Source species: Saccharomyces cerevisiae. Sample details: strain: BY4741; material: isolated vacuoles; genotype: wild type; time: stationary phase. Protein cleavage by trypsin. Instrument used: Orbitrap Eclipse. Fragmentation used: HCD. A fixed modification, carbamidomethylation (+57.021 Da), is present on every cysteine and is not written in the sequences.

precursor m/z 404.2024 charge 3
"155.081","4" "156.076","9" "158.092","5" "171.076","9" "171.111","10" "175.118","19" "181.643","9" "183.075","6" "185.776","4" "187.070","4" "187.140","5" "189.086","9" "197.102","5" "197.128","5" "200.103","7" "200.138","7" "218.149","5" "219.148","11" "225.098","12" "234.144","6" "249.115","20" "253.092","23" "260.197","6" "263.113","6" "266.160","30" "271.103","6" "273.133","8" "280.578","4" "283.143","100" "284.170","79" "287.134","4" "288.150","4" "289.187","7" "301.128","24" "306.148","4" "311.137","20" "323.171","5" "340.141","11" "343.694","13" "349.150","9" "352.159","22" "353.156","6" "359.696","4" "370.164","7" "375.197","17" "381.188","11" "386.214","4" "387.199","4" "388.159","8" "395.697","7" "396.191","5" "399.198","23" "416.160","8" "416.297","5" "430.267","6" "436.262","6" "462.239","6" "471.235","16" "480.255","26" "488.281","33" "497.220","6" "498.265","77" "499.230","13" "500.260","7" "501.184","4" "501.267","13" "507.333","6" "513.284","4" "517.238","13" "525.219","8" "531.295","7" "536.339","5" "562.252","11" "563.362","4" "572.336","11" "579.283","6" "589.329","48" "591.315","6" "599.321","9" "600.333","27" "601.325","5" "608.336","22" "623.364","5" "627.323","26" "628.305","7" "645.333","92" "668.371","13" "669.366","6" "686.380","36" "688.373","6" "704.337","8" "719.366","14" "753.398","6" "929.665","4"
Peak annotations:
175.118	y1 +R
375.197	y3 +AE
488.281	y4 +L
589.329	y5 +T
686.380	y6 +P
343.694	y6++
301.128	b2 +HY
388.159	b3 +S
525.219	b4 +H
263.113	b4++
158.092	y1-NH3
287.134	y2-NH3
668.371	y6-H2O
353.156	b6-H2O++
273.133	a2
497.220	a4
Candidate: HYSHPTLAER [99%]
Modifications: none | Formula: C53H79N17O16 | Monoisotopic mass: 1209.5891 Da | Error: -3.1 ppm | Matched intensity: 20% | From protein: CAAX prenyl protease 1 (STE24, P47154) | Protein's organism: Saccharomyces cerevisiae | Termini: one end was not made by the enzyme | Order taken from the database: H1-Y2, A8-E9